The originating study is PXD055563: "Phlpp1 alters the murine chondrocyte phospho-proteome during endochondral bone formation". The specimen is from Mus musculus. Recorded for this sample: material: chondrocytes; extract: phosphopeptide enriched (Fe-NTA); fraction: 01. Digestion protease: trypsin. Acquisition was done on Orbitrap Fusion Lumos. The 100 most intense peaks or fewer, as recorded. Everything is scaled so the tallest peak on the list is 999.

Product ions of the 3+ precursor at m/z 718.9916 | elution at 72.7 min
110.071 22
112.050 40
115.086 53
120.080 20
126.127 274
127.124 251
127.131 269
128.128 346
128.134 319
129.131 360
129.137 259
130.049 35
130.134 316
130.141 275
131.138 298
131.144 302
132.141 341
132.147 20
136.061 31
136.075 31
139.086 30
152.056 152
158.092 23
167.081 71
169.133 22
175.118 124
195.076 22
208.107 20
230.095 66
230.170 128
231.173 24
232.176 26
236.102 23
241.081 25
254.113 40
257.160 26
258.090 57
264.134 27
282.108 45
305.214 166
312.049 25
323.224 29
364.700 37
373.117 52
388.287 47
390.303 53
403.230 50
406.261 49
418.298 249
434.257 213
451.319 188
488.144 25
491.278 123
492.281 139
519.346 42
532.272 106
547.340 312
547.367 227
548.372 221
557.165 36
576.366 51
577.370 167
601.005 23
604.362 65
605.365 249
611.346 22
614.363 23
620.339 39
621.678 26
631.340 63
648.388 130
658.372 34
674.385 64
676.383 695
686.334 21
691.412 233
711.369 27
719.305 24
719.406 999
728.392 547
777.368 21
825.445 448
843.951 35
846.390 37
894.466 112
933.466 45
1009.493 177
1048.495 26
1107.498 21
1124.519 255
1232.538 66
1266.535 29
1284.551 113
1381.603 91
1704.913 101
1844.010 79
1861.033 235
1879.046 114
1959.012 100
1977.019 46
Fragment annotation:
m/z 175.118: y1 +R
m/z 403.230: y3 +EV
m/z 532.272: y4 +E
m/z 631.340: y5 +V
m/z 728.392: y6 +P
m/z 364.700: y6^2+
m/z 825.445: y7 +P
m/z 418.298: b1 +(tmtpro)-L
m/z 547.340: b2 +E
m/z 676.383: b3 +E
m/z 933.466: b5 +PC(cam)
m/z 1048.495: b6 +D
m/z 158.092: y1-NH3
m/z 257.160: y2-NH3
m/z 711.369: y6-NH3
m/z 894.466: y8-H3PO4
m/z 1009.493: y9-H3PO4
m/z 1124.519: y10-H3PO4
m/z 1284.551: y11-H3PO4
m/z 1381.603: y12-H3PO4
m/z 658.372: b3-H2O
m/z 1232.538: b8-H3PO4
m/z 390.303: a1
m/z 519.346: a2
m/z 648.388: a3
m/z 686.334: p-H3PO4^3+
m/z 230.095: int. PC(cam)-CO
m/z 258.090: int. PC(cam)
m/z 373.117: int. PC(cam)D
m/z 488.144: int. PC(cam)DD
m/z 305.214: cleaved tag
m/z 126.127: reporter
m/z 127.124: reporter
m/z 127.131: reporter
m/z 128.128: reporter
m/z 128.134: reporter
m/z 129.131: reporter
m/z 129.137: reporter
m/z 130.134: reporter
m/z 130.141: reporter
m/z 131.138: reporter
m/z 131.144: reporter
m/z 132.141: reporter
m/z 132.147: reporter
Call: (tmtpro)-LEEPC(cam)DDS(ph)PPVEEVR [confident]
Modified residues: a TMTpro tag on the N-terminus, carbamidomethylation on C5 and phosphorylation on S8 | Calculated mass: 2153.9513 Da | Error: +0.8 ppm | Share of listed intensity explained: 61% | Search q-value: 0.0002 | Protein: ETS domain-containing protein Elk-3 (Elk3, P41971) | Residues: 166-180